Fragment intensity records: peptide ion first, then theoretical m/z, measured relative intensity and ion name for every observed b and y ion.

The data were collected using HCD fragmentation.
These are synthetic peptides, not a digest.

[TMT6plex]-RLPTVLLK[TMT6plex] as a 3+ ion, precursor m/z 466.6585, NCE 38
193.6393(200) b1 2+
245.1835(20) y2 2+
250.1813(30) b2 2+
298.7077(30) b3 2+
349.2315(230) b4 2+
376.2757(849) y1
386.2713(100) b1
398.7657(230) b5 2+
455.3078(340) b6 2+
489.3598(999) y2
499.3554(50) b2
511.8498(130) b7 2+
602.4438(559) y3
697.4558(80) b4
701.5123(140) y4
796.5242(120) b5
802.5599(30) y5
899.6127(60) y6
909.6083(90) b6
1022.6924(40) b7

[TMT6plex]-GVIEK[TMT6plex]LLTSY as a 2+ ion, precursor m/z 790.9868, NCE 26
269.1132(20) y2
287.1917(40) b1
386.2601(130) b2
493.3260(120) b5 2+
499.3441(70) b3
549.8680(250) b6 2+
606.4100(969) b7 2+
628.3867(110) b4
656.9338(999) b8 2+
700.4499(639) b9 2+
953.5869(120) y6
985.6447(30) b5
1082.6295(90) y7
1195.7135(170) y8
1211.8127(40) b7
1294.7820(40) y9

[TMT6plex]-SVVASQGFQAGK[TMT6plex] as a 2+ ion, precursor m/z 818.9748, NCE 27
317.2022(460) b1
376.2757(230) y1
416.2707(879) b2
433.2972(599) y2
504.3343(480) y3
515.3391(999) b3
586.3762(679) b4
632.3929(320) y4
673.4082(300) b5
779.4613(170) y5
801.4668(420) b6
836.4828(589) y6
858.4882(210) b7
964.5413(180) y7
1005.5566(140) b8
1051.5734(380) y8
1122.6105(370) y9
1133.6152(160) b9
1204.6523(120) b10
1221.6790(220) y10
1320.7473(100) y11

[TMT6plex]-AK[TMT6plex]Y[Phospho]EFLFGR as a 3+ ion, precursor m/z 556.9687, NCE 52
175.1190(999) y1
232.1404(410) y2
301.2073(390) b1
329.7362(240) b2 2+
379.2088(400) y3
451.2511(100) b3 2+
492.2929(250) y4
515.7724(320) b4 2+
589.3066(60) b5 2+
639.3613(310) y5
768.4039(70) y6

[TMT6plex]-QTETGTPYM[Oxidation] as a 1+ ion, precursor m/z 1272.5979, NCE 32
166.0532(10) y1
329.1166(20) y2
358.2288(170) b1
426.1693(150) y3
459.2765(120) b2
588.3190(310) b3
689.3668(250) b4
746.3882(330) b5
847.4359(999) b6
944.4886(20) b7
1107.5520(180) b8

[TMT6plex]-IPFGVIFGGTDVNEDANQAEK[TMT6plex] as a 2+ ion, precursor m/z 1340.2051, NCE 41
343.2543(999) b1
376.2757(519) y1
440.3070(70) b2
505.3183(220) y2
576.3555(260) y3
587.3754(80) b3
644.3969(240) b4
704.4140(100) y4
743.4653(200) b5
818.4570(100) y5
856.5494(70) b6
889.4941(160) y6
1003.6178(30) b7
1004.5210(50) y7
1133.5636(30) y8
1247.6066(30) y9
1333.7354(10) b11
1346.6749(20) y10
1676.7925(20) y14